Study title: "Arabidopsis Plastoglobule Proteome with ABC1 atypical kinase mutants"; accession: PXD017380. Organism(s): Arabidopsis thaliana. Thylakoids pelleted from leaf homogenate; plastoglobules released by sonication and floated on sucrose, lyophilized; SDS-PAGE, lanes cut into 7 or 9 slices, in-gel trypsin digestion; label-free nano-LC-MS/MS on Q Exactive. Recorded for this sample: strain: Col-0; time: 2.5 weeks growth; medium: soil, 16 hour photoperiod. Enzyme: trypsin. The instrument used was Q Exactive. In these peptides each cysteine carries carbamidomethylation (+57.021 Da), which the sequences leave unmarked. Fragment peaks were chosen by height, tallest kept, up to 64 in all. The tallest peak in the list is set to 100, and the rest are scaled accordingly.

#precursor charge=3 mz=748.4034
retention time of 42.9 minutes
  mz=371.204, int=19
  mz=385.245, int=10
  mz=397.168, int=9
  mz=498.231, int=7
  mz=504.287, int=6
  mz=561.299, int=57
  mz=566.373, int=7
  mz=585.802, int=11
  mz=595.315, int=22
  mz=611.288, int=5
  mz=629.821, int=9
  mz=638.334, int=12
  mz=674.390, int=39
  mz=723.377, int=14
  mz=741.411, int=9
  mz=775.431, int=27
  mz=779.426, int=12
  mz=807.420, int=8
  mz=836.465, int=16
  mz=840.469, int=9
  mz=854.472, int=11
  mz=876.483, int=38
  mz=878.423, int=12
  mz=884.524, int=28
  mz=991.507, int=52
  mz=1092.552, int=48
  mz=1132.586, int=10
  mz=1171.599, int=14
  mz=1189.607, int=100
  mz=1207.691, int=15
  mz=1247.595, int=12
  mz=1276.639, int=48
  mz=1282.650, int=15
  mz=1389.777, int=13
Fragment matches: 1189.61: y11, 561.30: y5, 991.51: y9, 1276.64: y12, 1092.55: y10, 674.39: y6, 876.48: y8, 775.43: y7, 595.32: y11(2+), 836.47: b9-18, 723.38: b8-18, 1171.60: y11-18, 854.47: b9, 385.25: int(ASLL), 629.82: y12-18(2+)
Leading candidate: LNGINAASLLSPTDTTLGSIER (prob. 90%)
Modified residues: none
Molecular formula: C95H163N27O35
Monoisotopic mass: 2242.1805 Da
Error: +3.5 ppm
Bond coverage: 9 of 21
Precursor neutral mass: 2242.188 Da
Order not fixed by the main ion series: L1-L9, G18-R22